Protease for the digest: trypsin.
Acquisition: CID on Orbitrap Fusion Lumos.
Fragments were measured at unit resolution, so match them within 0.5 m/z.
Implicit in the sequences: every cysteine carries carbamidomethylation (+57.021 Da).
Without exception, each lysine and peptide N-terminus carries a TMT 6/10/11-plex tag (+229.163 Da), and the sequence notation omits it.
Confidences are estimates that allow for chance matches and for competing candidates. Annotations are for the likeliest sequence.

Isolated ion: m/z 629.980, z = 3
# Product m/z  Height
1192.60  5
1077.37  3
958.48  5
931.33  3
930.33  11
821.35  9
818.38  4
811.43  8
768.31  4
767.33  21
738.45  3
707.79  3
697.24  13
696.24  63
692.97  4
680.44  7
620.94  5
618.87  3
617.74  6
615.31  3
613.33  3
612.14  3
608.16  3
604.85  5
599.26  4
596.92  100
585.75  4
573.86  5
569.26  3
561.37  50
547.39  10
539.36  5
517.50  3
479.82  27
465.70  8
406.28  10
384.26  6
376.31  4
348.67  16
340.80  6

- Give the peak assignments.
  599.26 -> y4, 696.24 -> y5 +P, 348.67 -> y5++, 767.33 -> y6 +A, 384.26 -> y6++, 930.33 -> y7 +Y, 465.70 -> y7++, 1077.37 -> y8 +F, 539.36 -> y8++, 604.85 -> y9++ +M, 680.44 -> b4, 340.80 -> b4++, 811.43 -> b5 +M, 406.28 -> b5++, 958.48 -> b6 +F, 479.82 -> b6++, 561.37 -> b7++ +Y, 1192.60 -> b8 +A, 596.92 -> b8++, 738.45 -> b10++ +PW, 818.38 -> b11++ +C, 697.24 -> y5 isotope, 768.31 -> y6 isotope, 931.33 -> y7 isotope

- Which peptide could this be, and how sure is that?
  HTLVMFYAPWCPH (confidence 0.99)

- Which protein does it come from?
  Protein disulfide-isomerase A5 (PDIA5, Q14554), residues 416 to 428.

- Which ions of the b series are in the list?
  b4, b5, b6, b7, b8, b10 and b11.

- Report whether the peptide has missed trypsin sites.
  There are none.

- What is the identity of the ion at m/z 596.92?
  The signal at m/z 596.92 corresponds to b8++, namely the first 8 residues (HTLVMFYA), charge 2+.